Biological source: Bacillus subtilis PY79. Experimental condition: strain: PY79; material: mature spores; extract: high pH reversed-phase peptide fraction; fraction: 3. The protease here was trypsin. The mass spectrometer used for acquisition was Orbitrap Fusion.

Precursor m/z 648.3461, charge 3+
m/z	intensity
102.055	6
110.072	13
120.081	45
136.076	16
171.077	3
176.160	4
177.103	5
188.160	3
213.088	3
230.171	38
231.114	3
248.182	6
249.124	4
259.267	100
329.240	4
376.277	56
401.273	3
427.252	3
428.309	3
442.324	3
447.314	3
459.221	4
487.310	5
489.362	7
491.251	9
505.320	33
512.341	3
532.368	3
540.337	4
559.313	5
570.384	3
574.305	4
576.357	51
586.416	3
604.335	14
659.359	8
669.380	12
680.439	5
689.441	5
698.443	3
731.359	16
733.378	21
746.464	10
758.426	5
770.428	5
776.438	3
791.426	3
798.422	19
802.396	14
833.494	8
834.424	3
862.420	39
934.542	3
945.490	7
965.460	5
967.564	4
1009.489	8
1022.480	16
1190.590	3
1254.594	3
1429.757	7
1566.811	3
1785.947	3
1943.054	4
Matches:
* [TMT6plex]-M[Oxidation]NIEEFTSGLAEK[TMT6plex] - 99%
Modified residues: a TMT 6/10/11-plex tag on the N-terminus, oxidation on M1 and a TMT 6/10/11-plex tag on K13
Monoisotopic mass: 1942.0123 Da
Mass error: +2.1 ppm
Bonds covered: 11 of 12
Neutral mass: 1942.016 Da
Interpreted peaks: immonium E 102.055, immonium F 120.081, cleaved tag 230.171, int FT-H2O 231.114, int FT 249.124, y1 376.277, b2-CH4SO 427.252, y2-H2O 487.310, b2 491.251, y2 505.320, b3-CH4SO 540.337, y3 576.357, b3 604.335, b4-CH4SO 669.380, y4 689.441, b4 733.378, y5 746.464, b5-CH4SO 798.422, y6 833.494, a5 834.424, b5 862.420, y7 934.542, b6-CH4SO 945.490, b6 1009.489, b9-CH4SO 1190.590, b9 1254.594